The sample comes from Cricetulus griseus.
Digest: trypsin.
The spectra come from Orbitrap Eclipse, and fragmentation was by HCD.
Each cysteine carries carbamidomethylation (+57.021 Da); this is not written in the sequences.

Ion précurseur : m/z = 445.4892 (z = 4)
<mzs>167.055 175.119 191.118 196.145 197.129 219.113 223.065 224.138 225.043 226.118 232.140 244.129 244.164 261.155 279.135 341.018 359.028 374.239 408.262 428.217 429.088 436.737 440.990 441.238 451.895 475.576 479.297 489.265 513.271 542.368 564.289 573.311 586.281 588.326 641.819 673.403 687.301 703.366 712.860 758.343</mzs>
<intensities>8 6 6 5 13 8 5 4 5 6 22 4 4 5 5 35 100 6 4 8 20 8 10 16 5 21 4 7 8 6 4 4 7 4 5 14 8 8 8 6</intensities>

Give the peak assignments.
224.14 b2-H2O
244.13 y2-NH3
261.16 y2
374.24 y3
408.26 b4-H2O
428.22 y11^3+
440.99 parent-H2O^4+
441.24 parent-NH3^4+
451.90 y12^3+
475.58 y13^3+
479.30 b5-H2O
489.27 y4
513.27 y14^3+
564.29 y10-H2O^2+
588.33 y5
641.82 y11^2+
703.37 y6
712.86 y13^2+

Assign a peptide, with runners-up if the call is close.
1. QLIAAHEQGKDVDLNK - secure, 99%

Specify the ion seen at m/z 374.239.
m/z 374.239 is y3: the last 3 residues (LNK), charge 1+.

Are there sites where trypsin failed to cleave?
Cleavage did not occur after K10; the total is 1.

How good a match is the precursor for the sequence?
The calculated value is m/z 445.4903, and the resulting error is -2.6 ppm.